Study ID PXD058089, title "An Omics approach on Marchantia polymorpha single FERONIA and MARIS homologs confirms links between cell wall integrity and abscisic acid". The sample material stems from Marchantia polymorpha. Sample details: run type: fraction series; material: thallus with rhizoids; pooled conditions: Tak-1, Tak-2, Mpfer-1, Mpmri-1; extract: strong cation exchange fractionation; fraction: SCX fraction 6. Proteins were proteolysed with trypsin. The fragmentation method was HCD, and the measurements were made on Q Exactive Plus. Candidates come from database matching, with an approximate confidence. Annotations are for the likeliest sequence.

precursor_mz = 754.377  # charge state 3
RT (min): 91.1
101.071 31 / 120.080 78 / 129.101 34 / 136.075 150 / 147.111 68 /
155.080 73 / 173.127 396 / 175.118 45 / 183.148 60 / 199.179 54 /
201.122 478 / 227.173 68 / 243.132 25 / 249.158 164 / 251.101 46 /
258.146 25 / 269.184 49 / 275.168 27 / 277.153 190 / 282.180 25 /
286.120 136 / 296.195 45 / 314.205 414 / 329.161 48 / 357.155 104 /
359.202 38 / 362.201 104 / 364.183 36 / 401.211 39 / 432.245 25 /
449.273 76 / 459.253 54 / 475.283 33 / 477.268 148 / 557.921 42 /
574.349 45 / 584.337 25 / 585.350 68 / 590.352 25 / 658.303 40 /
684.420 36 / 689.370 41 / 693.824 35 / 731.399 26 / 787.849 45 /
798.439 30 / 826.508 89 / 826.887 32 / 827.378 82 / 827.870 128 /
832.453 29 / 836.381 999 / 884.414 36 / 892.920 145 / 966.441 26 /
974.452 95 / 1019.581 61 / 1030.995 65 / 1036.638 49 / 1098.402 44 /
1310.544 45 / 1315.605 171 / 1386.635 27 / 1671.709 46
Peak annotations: 147.111 (y1+ +K) | 275.168 (y2+ +Q) | 362.201 (y3+ +S) | 475.283 (y4+ +L) | 574.349 (y5+ +V) | 689.370 (y6+ +D) | 1315.605 (y11+) | 658.303 (y11++) | 1386.635 (y12+ +A) | 693.824 (y12++) | 787.849 (y14++ +GM) | 836.381 (y15++ +P) | 892.920 (y16++ +I) | 974.452 (y17++ +Y) | 1030.995 (y18++ +L) | 201.122 (b2+ +SL) | 314.205 (b3+ +L) | 477.268 (b4+ +Y) | 590.352 (b5+ +I) | 129.101 (y1-H2O+) | 258.146 (y2-NH3+) | 827.378 (y15-H2O++) | 827.870 (y15-NH3++) | 884.414 (y16-NH3++) | 296.195 (b3-H2O+) | 459.253 (b4-H2O+) | 173.127 (a2+) | 449.273 (a4+) | 155.080 (internal PG) | 199.179 (internal LL-CO) | 227.173 (internal LL) | 249.158 (internal LY-CO) | 277.153 (internal LY) | 286.120 (internal PGM) | 357.155 (internal PGMA) | 101.071 (imm Q) | 136.075 (imm Y)
Putative peptide: SLLYIPGMAPYNTEDVLSQK and a sodium ion in place of a proton (+21.982 Da), position not fixed by the fragments (probable)
Observed mass: 2260.109 Da